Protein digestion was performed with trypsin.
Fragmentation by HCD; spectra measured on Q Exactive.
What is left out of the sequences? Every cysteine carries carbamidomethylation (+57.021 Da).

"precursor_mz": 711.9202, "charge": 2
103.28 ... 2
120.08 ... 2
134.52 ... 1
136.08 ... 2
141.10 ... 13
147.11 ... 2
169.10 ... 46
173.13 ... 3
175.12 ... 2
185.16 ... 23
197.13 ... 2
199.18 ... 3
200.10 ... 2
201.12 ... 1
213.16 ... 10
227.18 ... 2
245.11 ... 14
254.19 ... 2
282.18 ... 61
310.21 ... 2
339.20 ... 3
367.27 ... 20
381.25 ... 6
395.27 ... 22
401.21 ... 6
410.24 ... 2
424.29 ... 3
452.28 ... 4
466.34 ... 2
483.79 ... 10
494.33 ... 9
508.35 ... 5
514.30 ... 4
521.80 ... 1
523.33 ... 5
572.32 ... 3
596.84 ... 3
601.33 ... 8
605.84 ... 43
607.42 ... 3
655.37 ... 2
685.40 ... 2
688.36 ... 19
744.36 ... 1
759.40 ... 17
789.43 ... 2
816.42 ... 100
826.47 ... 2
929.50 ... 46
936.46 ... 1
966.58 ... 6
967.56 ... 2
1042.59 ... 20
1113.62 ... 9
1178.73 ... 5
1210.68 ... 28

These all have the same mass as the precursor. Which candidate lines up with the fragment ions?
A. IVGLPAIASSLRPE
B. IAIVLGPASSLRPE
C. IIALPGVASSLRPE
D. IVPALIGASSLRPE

Option D.

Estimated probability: 99%
Labelled peaks: 245.11 [y2], 401.21 [y3], 514.30 [y4], 601.33 [y5], 688.36 [y6], 759.40 [y7], 816.42 [y8], 929.50 [y9], 1042.59 [y10], 521.80 [y10++], 1113.62 [y11], 1210.68 [y12], 605.84 [y12++], 655.37 [y13++], 213.16 [b2], 310.21 [b3], 381.25 [b4], 494.33 [b5], 607.42 [b6], 1178.73 [b12], 596.84 [y12-H2O++], 185.16 [a2], 466.34 [a5], 141.10 [internal-PA-CO], 169.10 [internal-PA], 173.13 [internal-SL-CO], 197.13 [internal-VP], 199.18 [internal-LI-CO], 201.12 [internal-SL], 227.18 [internal-LI], 282.18 [internal-PAL], 395.27 [internal-PALI], 452.28 [internal-PALIG], 523.33 [internal-PALIGA]